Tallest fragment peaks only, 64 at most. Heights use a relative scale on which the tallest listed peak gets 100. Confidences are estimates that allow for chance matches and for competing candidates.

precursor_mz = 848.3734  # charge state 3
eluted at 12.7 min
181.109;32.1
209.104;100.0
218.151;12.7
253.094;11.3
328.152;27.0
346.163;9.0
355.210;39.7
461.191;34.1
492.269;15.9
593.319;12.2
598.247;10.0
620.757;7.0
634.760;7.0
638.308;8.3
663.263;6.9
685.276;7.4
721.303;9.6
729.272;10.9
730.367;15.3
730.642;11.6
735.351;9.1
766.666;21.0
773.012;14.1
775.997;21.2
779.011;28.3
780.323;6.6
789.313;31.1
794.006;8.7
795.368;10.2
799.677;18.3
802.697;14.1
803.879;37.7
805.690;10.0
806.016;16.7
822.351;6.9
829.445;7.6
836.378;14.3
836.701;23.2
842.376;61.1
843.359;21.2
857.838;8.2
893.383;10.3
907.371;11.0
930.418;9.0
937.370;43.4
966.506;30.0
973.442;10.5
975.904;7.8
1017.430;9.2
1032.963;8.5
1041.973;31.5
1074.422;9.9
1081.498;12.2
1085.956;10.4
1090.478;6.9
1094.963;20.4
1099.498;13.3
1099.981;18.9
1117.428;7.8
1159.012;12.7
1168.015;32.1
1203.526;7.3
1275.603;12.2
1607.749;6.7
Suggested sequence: HAHDHSHDHGHGHDHVHTHHAK, firm
Mods: none | Chemical formula: C106H143N45O31 | Calculated monoisotopic mass: 2542.0997 Da | Share of listed intensity explained: 74% | Organism: Dicentrarchus labrax | Neutral mass: 2542.098 Da | Order taken from the database: G10-H11, H13-D14, A21-K22
Peak annotations: 218.151 -> y2+ +AK, 355.210 -> y3+ +H, 492.269 -> y4+ +H, 593.319 -> y5+ +T, 730.367 -> y6+ +H, 829.445 -> y7+ +V, 966.506 -> y8+ +H, 1275.603 -> y11+ +GHD, 638.308 -> y11++, 735.351 -> y13++ +GH, 803.879 -> y14++ +H, 973.442 -> y17++ +SHD, 1041.973 -> y18++ +H, 1099.498 -> y19++ +D, 1168.015 -> y20++ +H, 779.011 -> y20+++, 1203.526 -> y21++ +A, 209.104 -> b2+ +HA, 346.163 -> b3+ +H, 461.191 -> b4+ +D, 598.247 -> b5+ +H, 685.276 -> b6+ +S, 822.351 -> b7+ +H, 937.370 -> b8+ +D, 1074.422 -> b9+ +H, 634.760 -> b11++ +GH, 663.263 -> b12++ +G, 789.313 -> b14++ +HD, 857.838 -> b15++ +H, 907.371 -> b16++ +V, 975.904 -> b17++ +H, 1094.963 -> b19++ +TH, 795.368 -> y14-NH3++, 1032.963 -> y18-H2O++, 1090.478 -> y19-H2O++, 1159.012 -> y20-H2O++, 328.152 -> b3-H2O+, 1017.430 -> b18-H2O++, 1085.956 -> b19-H2O++, 181.109 -> a2+, 842.376 -> p-H2O+++, 253.094 -> int HD

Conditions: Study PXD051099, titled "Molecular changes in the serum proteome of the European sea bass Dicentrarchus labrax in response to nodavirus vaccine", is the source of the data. The sample originates from Dicentrarchus labrax. Conditions of this sample: material: blood serum. Enzymatic digestion was performed using trypsin. Measurements were performed with Orbitrap Exploris 480 as the instrument.